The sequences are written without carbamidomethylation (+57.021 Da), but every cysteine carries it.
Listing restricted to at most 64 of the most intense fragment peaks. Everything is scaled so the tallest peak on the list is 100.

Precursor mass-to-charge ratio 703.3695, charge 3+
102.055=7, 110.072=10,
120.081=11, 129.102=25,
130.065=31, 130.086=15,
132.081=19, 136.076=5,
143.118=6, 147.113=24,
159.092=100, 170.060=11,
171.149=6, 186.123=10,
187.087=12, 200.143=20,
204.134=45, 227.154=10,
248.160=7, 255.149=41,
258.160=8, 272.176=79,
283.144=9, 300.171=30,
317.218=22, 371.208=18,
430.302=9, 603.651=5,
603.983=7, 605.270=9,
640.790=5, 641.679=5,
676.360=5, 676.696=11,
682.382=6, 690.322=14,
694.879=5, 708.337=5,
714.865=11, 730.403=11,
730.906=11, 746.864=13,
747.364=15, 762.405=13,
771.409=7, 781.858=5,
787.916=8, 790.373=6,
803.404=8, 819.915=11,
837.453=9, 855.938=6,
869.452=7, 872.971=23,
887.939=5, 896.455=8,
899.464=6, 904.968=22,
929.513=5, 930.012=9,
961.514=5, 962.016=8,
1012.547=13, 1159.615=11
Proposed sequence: WLAVDHENVRPDM[Oxidation]VLLGK
Confidence: confident
Competing matches: none
Molecular formula: C94H150N26O27S; Monoisotopic mass: 2107.0884 Da; Precursor mass error: -0.8 ppm; Share of listed intensity explained: 62%; Bonds covered: 10 of 17; Source protein: Ornithine aminotransferase, mitochondrial (Oat, P29758); Protein positions: 275-292; Organism: Mus musculus
Peak assignments: 159.092 is Imm-W; 272.176 is a2+; 204.134 is y2+; 300.171 is b2+; 129.102 is y1-H2O+; 147.113 is y1+; 872.971 is y16-CH4SO++; 904.968 is y16++; 317.218 is y3+; 371.208 is b3+; 130.086 is y1-NH3+; 762.405 is y13++; 730.906 is y13-CH4SO++ iso1; 730.403 is y13-CH4SO++; 819.915 is y14++; 186.123 is y2-H2O+; 110.072 is Imm-H; 837.453 is y15-CH4SO++; 430.302 is y4+; 930.012 is y17-CH4SO++ iso1; 787.916 is y14-CH4SO++; 962.016 is y17++ iso1; 869.452 is y15++; 603.983 is y16+++ iso1; 102.055 is Imm-E; 790.373 is b13++; 603.651 is y16+++; 961.514 is y17++; 929.513 is y17-CH4SO++; 887.939 is b15-NH3++; 708.337 is b12-NH3++; 781.858 is b13-NH3++

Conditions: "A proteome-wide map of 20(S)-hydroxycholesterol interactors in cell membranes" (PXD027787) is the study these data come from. The sample was taken from Mus musculus. Recorded for this sample: strain: NIH3T3; material: cell lysate; extract: biotinylated 20(S)-hydroxycholesterol probe pulldown. Peptides were generated by digestion with trypsin. Which fragmentation method? HCD.